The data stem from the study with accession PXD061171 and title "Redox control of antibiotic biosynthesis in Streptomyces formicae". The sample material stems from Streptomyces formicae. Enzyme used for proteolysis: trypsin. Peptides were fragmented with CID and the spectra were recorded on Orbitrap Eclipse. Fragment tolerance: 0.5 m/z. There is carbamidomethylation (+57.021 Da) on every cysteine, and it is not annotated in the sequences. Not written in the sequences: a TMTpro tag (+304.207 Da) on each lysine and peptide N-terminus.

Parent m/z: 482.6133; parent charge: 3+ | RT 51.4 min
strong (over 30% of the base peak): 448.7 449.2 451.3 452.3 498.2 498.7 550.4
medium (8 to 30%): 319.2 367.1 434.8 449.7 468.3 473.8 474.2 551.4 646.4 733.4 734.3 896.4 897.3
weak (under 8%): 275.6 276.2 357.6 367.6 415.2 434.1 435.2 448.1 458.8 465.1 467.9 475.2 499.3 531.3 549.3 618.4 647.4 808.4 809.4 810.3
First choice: NAQDYVK
Estimated probability: 0.99
Other candidates: -
Molecular formula: C52[13C]14H106N12[15N]4O19
Bond coverage: 4 of 6
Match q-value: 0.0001
Protein match: Adenylosuccinate synthetase (purA, A0A291QCP7)
Protein positions: 392-398
Protein's organism: Streptomyces formicae
Measured neutral mass: 1444.818 Da
Fragment assignments:
  451.3 y1
  550.4 y2
  618.4 b3
  733.4 b4
  367.1 b4++
  896.4 b5
  449.2 b5++
  498.7 b6++
  452.3 y1 13C
  734.3 b4 13C